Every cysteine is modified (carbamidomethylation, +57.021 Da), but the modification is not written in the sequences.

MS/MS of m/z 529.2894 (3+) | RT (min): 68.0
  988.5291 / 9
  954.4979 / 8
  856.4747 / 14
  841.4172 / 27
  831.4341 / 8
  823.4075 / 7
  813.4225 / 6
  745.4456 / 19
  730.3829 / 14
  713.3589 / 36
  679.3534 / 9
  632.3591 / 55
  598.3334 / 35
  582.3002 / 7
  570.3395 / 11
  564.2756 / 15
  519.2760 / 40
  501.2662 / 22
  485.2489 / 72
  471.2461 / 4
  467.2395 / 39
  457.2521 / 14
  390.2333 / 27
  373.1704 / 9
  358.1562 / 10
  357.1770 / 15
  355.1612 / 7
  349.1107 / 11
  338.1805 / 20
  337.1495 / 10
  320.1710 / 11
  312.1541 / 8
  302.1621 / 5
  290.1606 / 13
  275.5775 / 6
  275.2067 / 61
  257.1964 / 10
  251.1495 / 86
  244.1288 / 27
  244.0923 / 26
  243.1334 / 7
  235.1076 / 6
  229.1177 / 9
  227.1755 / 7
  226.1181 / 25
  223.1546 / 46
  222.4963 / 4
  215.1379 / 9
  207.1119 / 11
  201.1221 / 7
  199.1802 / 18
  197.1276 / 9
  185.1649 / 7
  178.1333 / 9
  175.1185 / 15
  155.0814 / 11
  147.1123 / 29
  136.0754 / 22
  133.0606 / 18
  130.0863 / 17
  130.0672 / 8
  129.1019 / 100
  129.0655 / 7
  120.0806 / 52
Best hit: HLSFIDQLIEDKK
Confidence: firm
Calculated monoisotopic mass: 1584.8512 Da | Precursor error: -3.0 ppm | Intensity explained: 81% | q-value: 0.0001 | From protein: Centrosomal protein of 131 kDa (Cep131, Q62036) | Organism: Mus musculus | Stretches of unproven order: H1-L2
Interpreted peaks: 120.0806 (immonium F), 129.1019 (y1-H2O), 130.0863 (y1-NH3), 147.1123 (y1), 199.1802 (internal LI-CO), 201.1221 (internal LS), 207.1119 (internal SF-CO), 215.1379 (internal IE-CO), 223.1546 (a2), 227.1755 (internal LI), 229.1177 (internal ID), 235.1076 (internal SF), 243.1334 (internal IE), 244.0923 (internal DQ), 244.1288 (internal DK), 251.1495 (b2), 257.1964 (y2-H2O), 275.2067 (y2), 320.1710 (b3-H2O), 338.1805 (b3), 355.1612 (internal EDK-H2O), 357.1770 (internal IDQ), 373.1704 (internal EDK), 390.2333 (y3), 457.2521 (a4), 467.2395 (b4-H2O), 471.2461 (internal LIED), 485.2489 (b4), 501.2662 (y4-H2O), 519.2760 (y4), 570.3395 (a5), 598.3334 (b5), 632.3591 (y5), 713.3589 (b6), 745.4456 (y6), 813.4225 (a7), 823.4075 (b7-H2O), 841.4172 (b7), 856.4747 (y7-NH3), 954.4979 (b8), 988.5291 (y8)

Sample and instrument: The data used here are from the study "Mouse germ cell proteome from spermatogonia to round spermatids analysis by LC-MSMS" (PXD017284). Origin (species): Mus musculus. Sample conditions: material: male germ cells; fraction: fraction 3. The proteins were cleaved with trypsin. Mass spectrometer: Q Exactive HF. Fragmentation method: HCD.